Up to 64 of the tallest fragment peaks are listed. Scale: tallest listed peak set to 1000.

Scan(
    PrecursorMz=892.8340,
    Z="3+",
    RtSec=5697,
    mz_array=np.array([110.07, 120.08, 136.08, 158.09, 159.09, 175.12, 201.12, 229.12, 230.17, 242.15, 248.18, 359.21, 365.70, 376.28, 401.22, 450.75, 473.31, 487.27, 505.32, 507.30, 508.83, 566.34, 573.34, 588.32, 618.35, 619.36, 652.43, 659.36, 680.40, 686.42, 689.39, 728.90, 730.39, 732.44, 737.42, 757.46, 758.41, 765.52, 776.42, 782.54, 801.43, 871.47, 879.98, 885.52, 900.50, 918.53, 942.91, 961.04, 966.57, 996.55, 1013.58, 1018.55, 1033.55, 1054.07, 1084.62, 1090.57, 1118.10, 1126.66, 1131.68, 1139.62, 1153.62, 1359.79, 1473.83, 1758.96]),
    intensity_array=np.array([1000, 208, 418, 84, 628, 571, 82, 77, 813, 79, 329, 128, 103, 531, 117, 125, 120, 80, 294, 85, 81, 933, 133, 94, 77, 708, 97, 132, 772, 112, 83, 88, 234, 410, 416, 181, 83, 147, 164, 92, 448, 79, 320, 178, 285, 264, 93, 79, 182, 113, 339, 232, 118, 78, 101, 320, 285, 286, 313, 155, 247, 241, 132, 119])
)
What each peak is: 566.34 is b8²⁺; 230.17 is whole tag; 680.40 is b10²⁺; 619.36 is y3; 159.09 is imm(W); 376.28 is y1; 136.08 is imm(Y); 737.42 is b11²⁺; 732.44 is y4; 879.98 is b14²⁺; 1090.57 is y7; 1131.68 is b8; 505.32 is y2; 918.53 is y5; 1359.79 is b10; 765.52 is b5-NH3; 659.36 is y9²⁺; 1473.83 is b11; 473.31 is b6²⁺; 1758.96 is b14; 1033.55 is y6; 652.43 is b4-NH3; 782.54 is b5; 728.90 is b11-NH3²⁺; 201.12 is internal-DL-CO; 508.83 is b7²⁺; 871.47 is b14-NH3²⁺; 229.12 is internal-DL
Suggested sequence: [TMT6plex]-RLGLLYADLDNLGDWLNEK[TMT6plex]
Confidence in the match: 0.99
Modifications: a TMT 6/10/11-plex tag on the N-terminus and a TMT 6/10/11-plex tag on K19 | Mass error: +4.2 ppm | Explained intensity: 55% | Backbone bonds with an ion: 13 of 18 | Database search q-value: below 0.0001 | From protein: DUF3352 domain-containing protein (Synpcc7942_0614, Q31QM3) | Location: 241-259 | Neutral mass: 2675.480 Da | Order not fixed by the main ion series: R1-L5, L9-D10
Likely co-fragmented peptide: [TMT6plex]-SGMLASWVSQATFNPPGISVAVAR/3 at m/z 892.48, with 175.12 is y1; 618.35 is b4; 689.39 is b5; 776.42 is b6; 966.57 is y10

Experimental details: Taxonomy: Synechococcus elongatus PCC 7942 = FACHB-805. The sample: strain: PCC 7942; method: TMT labelling, nanoLC-MS/MS Q Exactive HF-X, HCD DDA; mixed conditions: uninduced, 2 h induced, 4 h induced degron system (3 replicates each). The protein sample was treated with trypsin for digestion.